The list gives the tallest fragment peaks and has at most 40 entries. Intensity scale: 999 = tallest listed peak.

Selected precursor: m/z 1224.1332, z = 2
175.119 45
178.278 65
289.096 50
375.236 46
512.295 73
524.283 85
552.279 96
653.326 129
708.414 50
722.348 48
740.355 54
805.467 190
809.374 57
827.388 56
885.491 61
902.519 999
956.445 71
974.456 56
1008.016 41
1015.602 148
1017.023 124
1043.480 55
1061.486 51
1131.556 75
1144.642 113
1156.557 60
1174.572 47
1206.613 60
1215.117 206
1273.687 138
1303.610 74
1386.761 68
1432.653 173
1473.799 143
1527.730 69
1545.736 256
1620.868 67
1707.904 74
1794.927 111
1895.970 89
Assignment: SVLDHTSSFSLEELPPPVHLSR
Reliability: 99%
Precursor mass error: +1.1 ppm
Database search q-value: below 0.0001
From protein: Tudor domain-containing protein 7 (Tdrd7, Q8K1H1)
Protein's organism: Mus musculus
Precursor neutral mass: 2446.252 Da
Stretches of unproven order: S1-D4, P17-V18, L20-S21
Annotation: 175.119 [y1], 375.236 [y3], 512.295 [y4], 708.414 [y6], 805.467 [y7], 902.519 [y8], 1015.602 [y9], 1144.642 [y10], 1273.687 [y11], 1386.761 [y12], 1473.799 [y13], 1620.868 [y14], 1707.904 [y15], 1794.927 [y16], 1895.970 [y17], 1017.023 [y18++], 552.279 [b5], 653.326 [b6], 740.355 [b7], 827.388 [b8], 974.456 [b9], 1061.486 [b10], 1174.572 [b11], 1303.610 [b12], 1432.653 [b13], 1545.736 [b14], 885.491 [y8-NH3], 1008.016 [y18-H2O++], 722.348 [b7-H2O], 809.374 [b8-H2O], 956.445 [b9-H2O], 1043.480 [b10-H2O], 1156.557 [b11-H2O], 1527.730 [b14-H2O], 524.283 [a5], 1215.117 [precursor-H2O++]

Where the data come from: Organism of origin: Mus musculus. Sample details: material: chromatoid body from testis; genotype: control (Smg6 floxed, Ngn3-Cre negative); extract: DDX4 immunoprecipitation (chromatoid body isolation). The protein sample was treated with trypsin for digestion. The instrument in this experiment was LTQ Orbitrap Elite; ions were fragmented by HCD.